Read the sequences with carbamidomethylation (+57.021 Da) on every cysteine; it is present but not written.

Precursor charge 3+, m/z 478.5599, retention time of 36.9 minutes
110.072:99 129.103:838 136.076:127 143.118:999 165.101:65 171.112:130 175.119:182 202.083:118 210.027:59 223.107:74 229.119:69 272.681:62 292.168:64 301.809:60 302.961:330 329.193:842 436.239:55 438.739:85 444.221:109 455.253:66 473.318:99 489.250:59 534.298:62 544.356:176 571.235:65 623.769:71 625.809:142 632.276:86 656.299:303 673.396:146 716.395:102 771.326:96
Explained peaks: immonium Y 136.08 | a2 143.12 | y3^2 165.10 | b2 171.11 | y1 175.12 | internal NS 202.08 | internal YK 292.17 | y3 329.19 | y4 444.22 | y11-17^2 623.77 | y11^2 632.28 | y6 656.30 | y7 771.33
Suggested sequence: GLNSYKDPDN[Deamidated]PGR
ID confidence: confident
Competing matches: none
Theoretical neutral mass: 1432.6583 Da; Share of listed intensity explained: 55%; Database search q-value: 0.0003; From protein: Histone acetyltransferase KAT6A (KAT6A, Q92794)

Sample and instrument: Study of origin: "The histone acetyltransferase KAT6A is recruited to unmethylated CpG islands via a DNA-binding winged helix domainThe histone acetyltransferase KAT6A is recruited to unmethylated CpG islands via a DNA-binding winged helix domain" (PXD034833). Organism of origin: Homo sapiens. Conditions of this sample: strain: HEK293; material: cells; extract: FLAG immunoprecipitation. Peptides were generated by digestion with trypsin. Precursors were fragmented using HCD; instrument: Q Exactive HF.